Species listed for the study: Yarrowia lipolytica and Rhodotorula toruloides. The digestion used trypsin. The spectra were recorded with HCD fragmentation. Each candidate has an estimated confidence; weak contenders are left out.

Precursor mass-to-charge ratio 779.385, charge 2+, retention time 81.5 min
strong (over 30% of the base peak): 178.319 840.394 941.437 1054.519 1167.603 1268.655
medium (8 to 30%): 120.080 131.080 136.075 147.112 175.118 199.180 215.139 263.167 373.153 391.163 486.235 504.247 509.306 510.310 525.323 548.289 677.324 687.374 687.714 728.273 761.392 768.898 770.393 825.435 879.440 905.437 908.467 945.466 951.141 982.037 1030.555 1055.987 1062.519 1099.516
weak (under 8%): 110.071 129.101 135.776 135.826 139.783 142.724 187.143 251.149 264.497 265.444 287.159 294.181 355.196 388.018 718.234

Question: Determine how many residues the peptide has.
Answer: The peptide is 13 residues long.

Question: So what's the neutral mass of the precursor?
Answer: 1556.755 Da, where the mass equals 2 times (m/z − 1.00728).

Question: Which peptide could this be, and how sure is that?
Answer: SAMTLLTYEELMR
ID confidence: 0.99

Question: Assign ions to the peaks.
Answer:
175.12,y1
548.29,y4
677.32,y5
840.39,y6
941.44,y7
1054.52,y8
1167.60,y9
1268.66,y10
391.16,b4
504.25,b5
373.15,b4-18
486.24,b5-18
131.08,a2
187.14,int TL-28
215.14,int TL
136.08,imm Y

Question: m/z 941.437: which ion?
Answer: The ion at m/z 941.437 is y7, corresponding to the last 7 residues (TYEELMR), charge 1+.